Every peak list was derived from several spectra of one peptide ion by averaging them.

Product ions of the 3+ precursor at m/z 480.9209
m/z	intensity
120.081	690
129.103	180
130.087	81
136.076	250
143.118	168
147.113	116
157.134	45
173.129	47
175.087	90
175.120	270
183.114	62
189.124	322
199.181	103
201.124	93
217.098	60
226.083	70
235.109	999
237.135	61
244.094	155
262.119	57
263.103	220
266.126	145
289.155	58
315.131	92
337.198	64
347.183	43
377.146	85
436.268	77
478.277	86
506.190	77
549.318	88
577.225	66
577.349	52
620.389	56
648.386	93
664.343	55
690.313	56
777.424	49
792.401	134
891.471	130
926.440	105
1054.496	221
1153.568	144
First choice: DFNEALVHQVVVA 0.99
Bonds covered: 9 of 12
Protein match: Large ribosomal subunit protein uL4 (rplD, P60723)
Fragment matches:
120.081	690	immonium F
129.103	180	?
130.087	81	?
136.076	250	?
143.118	168	?
147.113	116	?
157.134	45	?
173.129	47	?
175.087	90	?
175.120	270	?
183.114	62	?
189.124	322	y_2
199.181	103	?
201.124	93	?
217.098	60	?
226.083	70	internal NE-H2O
235.109	999	a_2
237.135	61	internal VH
244.094	155	internal NE
262.119	57	internal FN
263.103	220	b_2
266.126	145	internal HQ
289.155	58	?
315.131	92	internal NEA
337.198	64	?
347.183	43	?
377.146	85	b_3
436.268	77	?
478.277	86	internal LVHQ
506.190	77	b_4
549.318	88	?
577.225	66	b_5
577.349	52	?
620.389	56	?
648.386	93	?
664.343	55	?
690.313	56	b_6
777.424	49	?
792.401	134	?
891.471	130	?
926.440	105	b_8
1054.496	221	b_9
1153.568	144	b_10

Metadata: Organism(s): Escherichia coli. Fragmentation = HCD.